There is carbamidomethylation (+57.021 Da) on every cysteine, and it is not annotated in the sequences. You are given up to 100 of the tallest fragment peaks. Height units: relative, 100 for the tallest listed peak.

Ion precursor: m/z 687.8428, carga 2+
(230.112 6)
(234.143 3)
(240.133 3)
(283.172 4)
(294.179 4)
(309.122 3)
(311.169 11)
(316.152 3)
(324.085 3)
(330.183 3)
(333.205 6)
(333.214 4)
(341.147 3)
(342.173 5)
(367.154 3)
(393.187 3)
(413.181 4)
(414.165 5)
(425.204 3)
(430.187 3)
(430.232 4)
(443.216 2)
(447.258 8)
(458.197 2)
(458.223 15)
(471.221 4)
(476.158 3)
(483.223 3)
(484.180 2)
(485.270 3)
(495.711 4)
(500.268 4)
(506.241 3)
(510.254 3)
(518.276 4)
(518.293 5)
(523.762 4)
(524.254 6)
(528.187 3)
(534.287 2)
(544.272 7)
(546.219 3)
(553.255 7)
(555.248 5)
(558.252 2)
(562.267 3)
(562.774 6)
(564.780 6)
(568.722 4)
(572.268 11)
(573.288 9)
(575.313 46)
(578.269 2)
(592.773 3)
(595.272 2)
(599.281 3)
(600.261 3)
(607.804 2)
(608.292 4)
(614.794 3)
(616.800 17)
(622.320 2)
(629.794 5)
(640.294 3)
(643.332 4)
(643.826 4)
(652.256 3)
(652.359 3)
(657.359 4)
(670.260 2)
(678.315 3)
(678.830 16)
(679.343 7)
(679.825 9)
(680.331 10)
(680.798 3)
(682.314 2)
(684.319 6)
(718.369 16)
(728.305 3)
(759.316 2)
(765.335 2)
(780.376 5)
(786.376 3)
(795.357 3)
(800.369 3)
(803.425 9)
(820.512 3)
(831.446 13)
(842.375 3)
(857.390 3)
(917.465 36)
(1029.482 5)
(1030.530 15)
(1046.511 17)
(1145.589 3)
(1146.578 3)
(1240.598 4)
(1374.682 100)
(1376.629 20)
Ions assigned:
230.112  b3
234.143  y2
311.169  b4-H2O
316.152  internal-SVE
333.214  y3
342.173  internal-GANV
430.232  y4-NH3
447.258  y4
458.223  b5
518.293  y5
523.762  y10 2+
544.272  a6
555.248  b6-NH3
564.780  y11-NH3 2+
572.268  b6
573.288  y11 2+
575.313  y6
607.804  y12-H2O 2+
608.292  y12-NH3 2+
616.800  y12 2+
643.332  y13-H2O 2+
643.826  y13-NH3 2+
670.260  b7-NH3
678.830  p-H2O 2+
679.343  p-NH3 2+
800.369  b8
803.425  y8
857.390  b9
917.465  y9
1029.482  y10-NH3
1046.511  y10
1145.589  y11
1374.682  p
Interpretation: AASVENDLGANVSK [very strong]
Theoretical neutral mass: 1373.6787 Da | Mass error: -5.5 ppm | Intensity explained: 57% | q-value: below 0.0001 | Source protein: Protein BZZ1 (BZZ1, P38822) | Residues: 241-254 | Species: Saccharomyces cerevisiae | Order not fixed by the main ion series: D7-L8, S13-K14

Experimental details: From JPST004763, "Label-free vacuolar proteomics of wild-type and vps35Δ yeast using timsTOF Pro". The specimen is from Saccharomyces cerevisiae. Vacuoles were isolated from wild-type and vps35 deletion Saccharomyces cerevisiae grown to stationary phase and analysed by label-free proteomics. The aim was to identify retromer cargoes that accumulate in vacuoles when the retromer subunit Vps35 is missing. Sample conditions: strain: BY4741; material: isolated vacuoles; genotype: wild type; time: stationary phase. Proteins were proteolysed with trypsin. Source instrument: timsTOF Pro.